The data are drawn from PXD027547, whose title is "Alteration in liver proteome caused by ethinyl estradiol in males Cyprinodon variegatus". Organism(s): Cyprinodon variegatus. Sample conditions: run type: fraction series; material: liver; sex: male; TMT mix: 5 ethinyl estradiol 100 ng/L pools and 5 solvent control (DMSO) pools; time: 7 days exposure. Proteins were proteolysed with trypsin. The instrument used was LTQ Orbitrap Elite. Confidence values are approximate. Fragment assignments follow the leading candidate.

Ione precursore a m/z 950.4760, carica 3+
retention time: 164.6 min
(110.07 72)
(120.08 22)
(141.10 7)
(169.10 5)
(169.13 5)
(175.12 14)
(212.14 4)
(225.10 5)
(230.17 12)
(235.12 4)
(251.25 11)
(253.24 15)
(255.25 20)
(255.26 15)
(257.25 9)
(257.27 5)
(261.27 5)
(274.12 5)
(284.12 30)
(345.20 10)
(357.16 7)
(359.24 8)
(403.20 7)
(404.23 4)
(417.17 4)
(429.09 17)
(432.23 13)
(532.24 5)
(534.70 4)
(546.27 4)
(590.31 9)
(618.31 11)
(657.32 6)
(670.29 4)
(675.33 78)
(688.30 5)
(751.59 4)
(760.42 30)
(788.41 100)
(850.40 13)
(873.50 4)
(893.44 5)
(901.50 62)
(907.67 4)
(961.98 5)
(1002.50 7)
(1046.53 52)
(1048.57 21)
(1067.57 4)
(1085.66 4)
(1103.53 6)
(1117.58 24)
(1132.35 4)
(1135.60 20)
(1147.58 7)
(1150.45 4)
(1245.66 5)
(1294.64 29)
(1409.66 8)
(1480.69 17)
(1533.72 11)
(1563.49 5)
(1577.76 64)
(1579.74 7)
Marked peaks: 175.12 [y1 +R] | 359.24 [y3 +LA] | 850.40 [y7] | 1046.53 [y9 +PV] | 1147.58 [y10 +T] | 1294.64 [y11 +F] | 1409.66 [y12 +D] | 1480.69 [y13 +A] | 1577.76 [y14 +P] | 345.20 [b1 +[TMT6plex]-D] | 432.23 [b2 +S] | 618.31 [b3 +W] | 675.33 [b4 +G] | 788.41 [b5 +I] | 901.50 [b6 +L] | 1048.57 [b7 +F] | 1135.60 [b8 +S] | 657.32 [b4-H2O] | 1117.58 [b8-H2O] | 893.44 [b14-H2O(2+)] | 404.23 [a2] | 590.31 [a3] | 760.42 [a5] | 873.50 [a6] | 141.10 [int. PA-CO] | 169.10 [int. PA] | 225.10 [int. SH] | 235.12 [int. HP] | 274.12 [int. SW] | 284.12 [int. PAD] | 357.16 [int. PVC[Carbamidomethyl]] | 532.24 [int. PADFT] | 688.30 [int. PVC[Carbamidomethyl]TTE] | 110.07 [immonium H] | 120.08 [immonium F] | 230.17 [tag ion]
Possible sequences:
1. [TMT6plex]-DSWGILFSHPADFTPVC[Carbamidomethyl]TTELAR (confidence 0.99)
Chemical formula: C126[13C]4H194N31[15N]O38S
Precursor mass error: +0.2 ppm
Explained intensity: 80%
From protein: Peroxiredoxin-6 (A0A3Q2E494)
Neutral mass: 2848.406 Da
Peptide ends: one end was not made by the enzyme
Order taken from the database: P15-V16, C17-E20, L21-A22